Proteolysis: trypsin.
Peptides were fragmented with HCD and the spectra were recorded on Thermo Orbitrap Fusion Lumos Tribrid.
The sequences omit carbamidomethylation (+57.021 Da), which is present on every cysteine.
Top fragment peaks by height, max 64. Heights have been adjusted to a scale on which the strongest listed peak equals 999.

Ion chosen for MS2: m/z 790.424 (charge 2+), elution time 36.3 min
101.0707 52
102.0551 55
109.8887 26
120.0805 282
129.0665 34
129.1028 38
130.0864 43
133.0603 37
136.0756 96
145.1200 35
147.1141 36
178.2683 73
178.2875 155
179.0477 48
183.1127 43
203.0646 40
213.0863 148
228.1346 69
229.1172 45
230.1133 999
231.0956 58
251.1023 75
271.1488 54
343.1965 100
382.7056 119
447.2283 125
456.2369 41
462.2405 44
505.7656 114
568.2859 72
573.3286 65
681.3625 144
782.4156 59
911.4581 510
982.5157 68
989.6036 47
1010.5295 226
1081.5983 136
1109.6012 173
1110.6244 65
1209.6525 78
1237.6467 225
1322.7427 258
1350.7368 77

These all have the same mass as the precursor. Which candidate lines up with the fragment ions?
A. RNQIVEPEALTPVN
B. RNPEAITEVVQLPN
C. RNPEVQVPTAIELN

B; RNPEAITEVVQLPN.

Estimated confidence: near certain
Fragment assignments: y1 133.06 | y2 230.11 | y3 343.20 | b2 271.15 | b5 568.29 | b6 681.36 | b7 782.42 | b8 911.46 | b8 2+ 456.24 | b9 1010.53 | b9 2+ 505.77 | b10 1109.60 | b11 1237.65 | b12 1350.74 | y2-NH3 213.09 | b7-H2O 2+ 382.71 | b8-H2O 2+ 447.23 | a10 1081.60 | a11 1209.65 | a12 1322.74 | int VQ 228.13 | int EV 229.12 | int TE 231.10 | immonium Q 101.07 | immonium E 102.06